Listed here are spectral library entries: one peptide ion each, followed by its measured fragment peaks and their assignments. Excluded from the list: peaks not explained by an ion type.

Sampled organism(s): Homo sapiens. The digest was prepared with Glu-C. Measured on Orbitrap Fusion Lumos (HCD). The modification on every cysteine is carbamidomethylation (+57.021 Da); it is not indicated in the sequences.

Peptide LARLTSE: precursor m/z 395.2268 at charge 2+
74.060 : 125 imm(T)
84.044 : 342 imm(E-H2O)
86.096 : 999 imm(L/I)
102.055 : 320 imm(E)
130.050 : 283 y_1-H2O
148.061 : 600 y_1
157.134 : 88 a_2
217.082 : 99 y_2-H2O
219.149 : 221 b_4-NH3++
235.093 : 160 y_2
341.230 : 104 b_3
527.368 : 84 a_5
555.363 : 99 b_5
605.325 : 100 y_5
676.362 : 228 y_6
Confidence in the match: firm